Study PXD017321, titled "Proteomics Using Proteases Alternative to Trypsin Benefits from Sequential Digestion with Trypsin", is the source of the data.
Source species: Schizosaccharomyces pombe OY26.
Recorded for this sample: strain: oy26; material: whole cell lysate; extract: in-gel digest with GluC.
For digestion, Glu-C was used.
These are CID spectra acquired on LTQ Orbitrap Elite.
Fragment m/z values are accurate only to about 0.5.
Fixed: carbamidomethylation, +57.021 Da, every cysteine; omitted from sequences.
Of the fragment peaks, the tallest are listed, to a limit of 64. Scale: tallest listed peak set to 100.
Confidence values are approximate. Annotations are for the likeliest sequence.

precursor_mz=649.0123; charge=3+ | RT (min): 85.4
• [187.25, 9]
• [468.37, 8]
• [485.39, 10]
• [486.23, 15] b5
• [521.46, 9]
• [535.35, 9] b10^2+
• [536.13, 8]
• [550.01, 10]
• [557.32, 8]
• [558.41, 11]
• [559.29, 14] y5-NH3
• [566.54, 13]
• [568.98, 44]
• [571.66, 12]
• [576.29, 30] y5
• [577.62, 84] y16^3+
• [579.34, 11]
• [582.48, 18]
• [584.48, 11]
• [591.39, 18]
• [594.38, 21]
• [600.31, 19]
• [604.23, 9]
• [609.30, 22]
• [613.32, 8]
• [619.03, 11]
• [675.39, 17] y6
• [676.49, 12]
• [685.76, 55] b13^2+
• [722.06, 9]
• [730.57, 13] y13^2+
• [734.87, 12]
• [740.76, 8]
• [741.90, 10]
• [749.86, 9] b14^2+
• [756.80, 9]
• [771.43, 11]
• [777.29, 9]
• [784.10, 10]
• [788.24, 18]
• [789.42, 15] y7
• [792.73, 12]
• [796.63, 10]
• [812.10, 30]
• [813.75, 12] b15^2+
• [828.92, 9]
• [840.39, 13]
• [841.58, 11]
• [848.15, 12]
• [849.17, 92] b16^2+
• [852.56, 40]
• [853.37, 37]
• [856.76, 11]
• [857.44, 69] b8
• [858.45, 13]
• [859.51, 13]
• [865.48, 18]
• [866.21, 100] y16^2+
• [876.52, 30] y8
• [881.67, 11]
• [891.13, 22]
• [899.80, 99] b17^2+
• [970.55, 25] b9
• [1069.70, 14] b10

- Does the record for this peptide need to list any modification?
  No modifications to list.

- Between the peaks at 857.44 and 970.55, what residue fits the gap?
  Difference 113.11, in line with leucine or isoleucine (L/I) (residue mass 113.08).

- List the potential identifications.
  TLGDVKDQLVSNVQKATE
P(correct): 99%
Next best: nothing close

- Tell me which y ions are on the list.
  y5, y6, y7, y8, y13 and y16.

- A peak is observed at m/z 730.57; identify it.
  The signal at m/z 730.57 corresponds to y13^2+, namely the last 13 residues (KDQLVSNVQKATE), charge 2+.

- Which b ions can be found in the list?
  b5, b8, b9, b10, b13, b14, b15, b16 and b17.

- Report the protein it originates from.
  DNA-directed RNA polymerase I subunit rpa49 (rpa49, O14086), residues 170 to 187.